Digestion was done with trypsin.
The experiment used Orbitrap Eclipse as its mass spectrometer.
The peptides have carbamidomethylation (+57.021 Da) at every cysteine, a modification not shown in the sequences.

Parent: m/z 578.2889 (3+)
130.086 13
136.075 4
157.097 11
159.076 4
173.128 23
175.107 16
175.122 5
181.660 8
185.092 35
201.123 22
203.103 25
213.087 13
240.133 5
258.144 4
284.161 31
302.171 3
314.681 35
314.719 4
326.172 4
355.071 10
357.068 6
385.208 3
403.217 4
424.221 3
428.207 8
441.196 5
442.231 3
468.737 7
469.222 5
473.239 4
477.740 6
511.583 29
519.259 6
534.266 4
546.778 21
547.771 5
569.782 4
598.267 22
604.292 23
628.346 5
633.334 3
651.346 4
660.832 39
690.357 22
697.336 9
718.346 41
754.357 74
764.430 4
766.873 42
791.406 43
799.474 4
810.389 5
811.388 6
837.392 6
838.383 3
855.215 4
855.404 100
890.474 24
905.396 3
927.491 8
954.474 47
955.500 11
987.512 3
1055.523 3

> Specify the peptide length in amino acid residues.
A total of 15 residues.

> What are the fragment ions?
175.12,y1+ +R
628.35,y5+
314.68,y5++
473.24,y8++ +TTD
546.78,y9++ +F
604.29,y10++ +D
660.83,y11++ +L
718.35,y12++ +D
766.87,y13++ +P
511.58,y13+++
810.39,y14++ +S
201.12,b2+ +LS
173.13,a2+
326.17,PDL internal
441.20,PDLD internal

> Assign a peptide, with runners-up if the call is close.
LSPDLDFTTDARPER
Probability: 0.99